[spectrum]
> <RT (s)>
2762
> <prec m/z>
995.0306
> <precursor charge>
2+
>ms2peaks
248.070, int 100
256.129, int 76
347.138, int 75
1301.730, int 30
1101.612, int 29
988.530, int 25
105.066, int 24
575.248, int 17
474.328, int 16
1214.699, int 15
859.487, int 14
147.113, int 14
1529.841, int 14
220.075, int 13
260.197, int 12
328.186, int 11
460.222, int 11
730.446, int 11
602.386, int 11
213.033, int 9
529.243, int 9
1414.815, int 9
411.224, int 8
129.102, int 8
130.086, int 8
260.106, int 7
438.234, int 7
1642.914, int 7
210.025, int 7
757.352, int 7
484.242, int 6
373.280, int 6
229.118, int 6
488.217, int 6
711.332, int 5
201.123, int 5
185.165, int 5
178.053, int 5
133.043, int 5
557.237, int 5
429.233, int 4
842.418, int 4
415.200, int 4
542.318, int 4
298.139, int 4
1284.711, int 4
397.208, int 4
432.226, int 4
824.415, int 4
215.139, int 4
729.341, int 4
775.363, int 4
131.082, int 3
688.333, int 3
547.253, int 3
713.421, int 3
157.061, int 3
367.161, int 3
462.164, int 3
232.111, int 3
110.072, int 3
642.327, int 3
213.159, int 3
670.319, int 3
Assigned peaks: {"y1-H2O": 129.102, "y1-NH3": 130.086, "imm. C(cam)": 133.043, "y1": 147.113, "internal-VI-CO": 185.165, "internal-LS": 201.123, "internal-VI": 213.159, "internal-TL": 215.139, "a2": 220.075, "internal-ID": 229.118, "internal-C(cam)V-CO": 232.111, "b2": 248.070, "internal-C(cam)V": 260.106, "y2": 260.197, "internal-VID": 328.186, "b3": 347.138, "y3": 373.280, "internal-IDLS": 429.233, "a4": 432.226, "b4": 460.222, "y4": 474.328, "internal-C(cam)VID": 488.217, "a5": 547.253, "b5-H2O": 557.237, "b5": 575.248, "y5": 602.386, "b6-H2O": 670.319, "b6": 688.333, "y6-NH3": 713.421, "y6": 730.446, "b7-H2O": 757.352, "b7": 775.363, "y7": 859.487, "y8": 988.530, "y9": 1101.612, "y10": 1214.699, "y11-NH3": 1284.711, "y11": 1301.730, "y12": 1414.815, "y13": 1529.841, "y14": 1642.914}
Peptide candidates:
1. SC(cam)VIDLSLLEEQQTLLK, confident, 99%
Elemental formula: C86H149N21O30S; Theoretical neutral mass: 1988.0500 Da; Precursor mass error: -1.7 ppm; Source protein: VWFA domain-containing protein (BOX15_Mlig022224g1, A0A267GJ37); Observed mass: 1988.047 Da; Order taken from the database: S1-C2

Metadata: The sample derives from Macrostomum lignano. The sample: strain: DV1; material: adhesive footprints. Proteins were subjected to digestion with trypsin. Fragment spectra were generated by HCD and measured on Q Exactive.